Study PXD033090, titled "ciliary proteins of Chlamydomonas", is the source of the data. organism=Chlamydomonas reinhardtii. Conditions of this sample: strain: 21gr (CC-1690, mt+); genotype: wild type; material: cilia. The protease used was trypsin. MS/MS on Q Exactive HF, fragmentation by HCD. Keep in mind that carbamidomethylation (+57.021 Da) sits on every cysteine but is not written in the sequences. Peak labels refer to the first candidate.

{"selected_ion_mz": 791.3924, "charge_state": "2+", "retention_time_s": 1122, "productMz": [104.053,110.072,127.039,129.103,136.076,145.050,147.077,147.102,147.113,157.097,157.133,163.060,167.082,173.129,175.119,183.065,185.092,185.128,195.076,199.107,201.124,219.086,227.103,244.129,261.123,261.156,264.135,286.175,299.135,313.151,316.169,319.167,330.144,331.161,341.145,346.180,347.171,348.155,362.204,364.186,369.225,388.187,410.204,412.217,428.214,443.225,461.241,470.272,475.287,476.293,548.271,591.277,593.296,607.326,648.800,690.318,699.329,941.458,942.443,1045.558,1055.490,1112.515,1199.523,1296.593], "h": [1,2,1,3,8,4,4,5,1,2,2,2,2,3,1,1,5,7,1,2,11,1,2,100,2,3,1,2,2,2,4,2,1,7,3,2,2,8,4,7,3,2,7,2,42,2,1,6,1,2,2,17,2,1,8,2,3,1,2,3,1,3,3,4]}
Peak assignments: y1 +R at 175.119, y3 +PP at 369.225, y4 +T at 470.272, y13 at 1055.490, y16 +PSG at 1296.593, y16^2 at 648.800, b2 +LA at 185.128, b3 +T at 286.175, y15-18^2 at 591.277, y17-18^2 at 690.318, a2 at 157.133
Best match: LATPSGGGGGGAGGDTPPR
P(correct): 90%
Monoisotopic mass: 1580.7543 Da
Explained intensity: 16%
Cleavages seen: 6 of 18
From protein: Dynein regulatory complex subunit 7 (CHLRE_14g612700v5, A0A2K3CXC4)
Residues: 1085-1103
Species: Chlamydomonas reinhardtii
Observed mass: 1580.770 Da
Order taken from the database: L1-A2, P4-G6, G7-D15